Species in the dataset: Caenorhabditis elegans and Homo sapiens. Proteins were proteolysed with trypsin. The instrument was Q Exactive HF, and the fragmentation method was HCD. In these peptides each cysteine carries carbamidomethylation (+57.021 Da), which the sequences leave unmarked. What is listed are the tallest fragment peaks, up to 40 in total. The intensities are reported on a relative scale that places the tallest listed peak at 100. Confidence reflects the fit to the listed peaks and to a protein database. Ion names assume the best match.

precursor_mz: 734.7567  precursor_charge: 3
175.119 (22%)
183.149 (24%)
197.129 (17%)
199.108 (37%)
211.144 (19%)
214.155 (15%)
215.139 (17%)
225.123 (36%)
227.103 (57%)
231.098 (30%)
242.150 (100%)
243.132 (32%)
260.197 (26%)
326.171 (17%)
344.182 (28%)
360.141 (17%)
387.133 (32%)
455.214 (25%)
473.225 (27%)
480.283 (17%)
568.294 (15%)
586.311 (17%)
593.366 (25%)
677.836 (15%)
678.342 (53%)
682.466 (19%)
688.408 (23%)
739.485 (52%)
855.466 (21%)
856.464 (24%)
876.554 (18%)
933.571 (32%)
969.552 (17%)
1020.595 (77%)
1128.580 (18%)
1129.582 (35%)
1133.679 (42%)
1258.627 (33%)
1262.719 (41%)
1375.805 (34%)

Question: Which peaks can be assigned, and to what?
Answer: y1 at 175.119, internal-PL-CO at 183.149, internal-PL at 211.144, a2 at 214.155, internal-LE-CO at 215.139, b2-NH3 at 225.123, internal-ET at 231.098, b2 at 242.150, internal-LE at 243.132, internal-LET-H2O at 326.171, internal-LET at 344.182, internal-ETE at 360.141, internal-LETE at 473.225, b5-NH3 at 568.294, y6 at 682.466, y13²⁺ at 688.408, y7 at 739.485, y9 at 933.571, y10 at 1020.595, y11 at 1133.679, y12 at 1262.719, y13 at 1375.805

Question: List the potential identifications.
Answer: IQLETEILEISGHGPLILAR
Reliability: 99%

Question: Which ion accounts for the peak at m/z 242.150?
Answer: m/z 242.150, ion b2, the first 2 residues (IQ), charge 1+.